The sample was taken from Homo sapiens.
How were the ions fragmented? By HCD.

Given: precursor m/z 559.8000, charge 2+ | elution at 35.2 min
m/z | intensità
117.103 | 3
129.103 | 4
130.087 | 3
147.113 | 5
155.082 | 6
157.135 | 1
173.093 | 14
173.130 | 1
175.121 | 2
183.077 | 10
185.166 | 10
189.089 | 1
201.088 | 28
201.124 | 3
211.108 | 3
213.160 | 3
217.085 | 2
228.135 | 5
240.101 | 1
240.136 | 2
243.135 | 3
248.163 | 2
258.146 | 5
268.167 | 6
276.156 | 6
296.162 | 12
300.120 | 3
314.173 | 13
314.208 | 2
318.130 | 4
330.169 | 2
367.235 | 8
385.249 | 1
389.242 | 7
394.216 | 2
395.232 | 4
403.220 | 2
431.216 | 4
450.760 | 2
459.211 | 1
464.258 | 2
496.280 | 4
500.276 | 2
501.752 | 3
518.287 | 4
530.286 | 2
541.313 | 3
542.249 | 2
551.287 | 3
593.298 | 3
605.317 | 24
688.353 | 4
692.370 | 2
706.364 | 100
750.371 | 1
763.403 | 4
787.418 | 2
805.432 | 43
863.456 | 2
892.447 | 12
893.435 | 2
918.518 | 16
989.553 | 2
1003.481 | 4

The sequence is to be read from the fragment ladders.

Precursor record: m/z 559.8000 | charge 2+ | neutral mass 1117.585 Da.

y series read C-terminus first; origin at water plus a proton (19.018):
y1 147.113: +128.095 = K
y2 276.156: +129.043 = E
y3 389.242: +113.086 = L/I
y4 518.287: +129.045 = E
y5 605.317: +87.030 = S
y6 706.364: +101.047 = T
y7 805.432: +99.068 = V
y8 918.518: +113.086 = L/I
y9 989.553: +71.035 = A
Step from the final y ion to the whole peptide (MH+): 129.04 = perhaps E

The b series is read from the N-terminus and starts from a proton (1.007):
b2 201.088: +200.081 = perhaps A + E (order unknown)
b3 314.173: +113.085 = L/I

These singly charged ions give only part of the sequence: [gap 129.04]ALVTSELEK. Mass does not tell L from I, so L stands for either.

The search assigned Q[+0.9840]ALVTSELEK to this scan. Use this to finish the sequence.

- Q[+0.9840]: calculated 129.043, observed 129.04
Peptide mass: 1117.587 Da (calculated).

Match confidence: highly likely, 90%
Peak assignments: 129.103 y(1)-H2O | 130.087 y(1)-NH3 | 147.113 y(1) | 173.093 a(2) | 173.130 internal VT-CO | 183.077 b(2)-H2O | 185.166 internal LV-CO | 189.089 internal TS | 201.088 b(2) | 201.124 internal VT | 213.160 internal LV | 217.085 internal SE | 243.135 internal EL | 258.146 y(2)-H2O | 276.156 y(2) | 296.162 b(3)-H2O | 300.120 internal TSE-H2O | 314.173 b(3) | 314.208 internal LVT | 318.130 internal TSE | 330.169 internal SEL | 385.249 internal ALVT | 389.242 y(3) | 394.216 y(7)-H2O++ | 395.232 b(4)-H2O | 403.220 y(7)++ | 431.216 internal TSEL | 450.760 y(8)-H2O++ | 459.211 internal SELE | 496.280 b(5)-H2O | 500.276 y(4)-H2O | 518.287 y(4) | 551.287 precursor-NH3++ | 605.317 y(5) | 688.353 y(6)-H2O | 706.364 y(6) | 787.418 y(7)-H2O | 805.432 y(7) | 918.518 y(8) | 989.553 y(9)